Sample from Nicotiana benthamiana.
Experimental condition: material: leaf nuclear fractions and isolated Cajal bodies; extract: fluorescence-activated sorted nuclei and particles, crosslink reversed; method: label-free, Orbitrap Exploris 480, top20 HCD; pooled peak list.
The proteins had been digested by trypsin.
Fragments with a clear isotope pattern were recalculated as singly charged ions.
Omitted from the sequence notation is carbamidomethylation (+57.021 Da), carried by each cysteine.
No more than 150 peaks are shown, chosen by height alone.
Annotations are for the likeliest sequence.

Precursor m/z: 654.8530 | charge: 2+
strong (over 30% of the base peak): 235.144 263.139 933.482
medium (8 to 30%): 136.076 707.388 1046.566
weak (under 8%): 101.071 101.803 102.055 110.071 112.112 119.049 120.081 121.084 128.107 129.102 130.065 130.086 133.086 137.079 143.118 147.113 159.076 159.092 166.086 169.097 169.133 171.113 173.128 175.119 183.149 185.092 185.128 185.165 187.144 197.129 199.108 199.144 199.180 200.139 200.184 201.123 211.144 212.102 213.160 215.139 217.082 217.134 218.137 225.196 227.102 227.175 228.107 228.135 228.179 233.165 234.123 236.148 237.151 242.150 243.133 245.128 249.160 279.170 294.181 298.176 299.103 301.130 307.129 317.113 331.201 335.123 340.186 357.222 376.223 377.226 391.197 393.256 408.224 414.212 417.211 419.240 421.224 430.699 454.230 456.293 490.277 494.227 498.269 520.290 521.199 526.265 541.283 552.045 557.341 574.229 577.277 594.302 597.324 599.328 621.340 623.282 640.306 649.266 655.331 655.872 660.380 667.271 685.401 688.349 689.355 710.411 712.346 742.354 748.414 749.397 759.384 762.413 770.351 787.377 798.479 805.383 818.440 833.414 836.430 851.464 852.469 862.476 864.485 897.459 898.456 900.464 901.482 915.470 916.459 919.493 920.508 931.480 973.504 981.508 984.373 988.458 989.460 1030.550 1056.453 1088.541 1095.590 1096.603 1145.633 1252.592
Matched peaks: 147.113 (y1), 294.181 (y2), 408.224 (y3), 594.302 (y4), 707.388 (y5), 836.430 (y6), 933.482 (y7), 1046.566 (y8), 1145.633 (y9), 263.139 (b2), 376.223 (b3), 901.482 (b7), 129.102 (y1-H2O), 130.086 (y1-NH3), 391.197 (y3-NH3), 577.277 (y4-NH3), 915.470 (y7-H2O), 916.459 (y7-NH3), 245.128 (b2-H2O), 235.144 (a2), 183.149 (IP-CO internal), 185.165 (VI-CO internal), 199.108 (PE-CO internal), 211.144 (IP internal), 213.160 (VI internal), 215.139 (EL-CO internal), 227.102 (PE internal), 243.133 (EL internal), 301.130 (WN internal), 340.186 (IPE internal), 414.212 (LWN internal), 526.265 (PELW internal), 640.306 (PELWN internal), 787.377 (PELWNF internal), 102.055 (imm(E)), 120.081 (imm(F)), 136.076 (imm(Y)), 159.092 (imm(W)), 121.084 (imm(F) M+1), 137.079 (imm(Y) M+1), 228.107 (PE internal M+1), 236.148 (a2 M+1), 237.151 (a2 M+2)
Candidate peptides:
#1 YVIPELWNFK: very strong, 99%
Chemical formula: C66H93N13O15
Calculated mass: 1307.6914 Da
Intensity explained: 81%
Bond coverage: 9 of 9
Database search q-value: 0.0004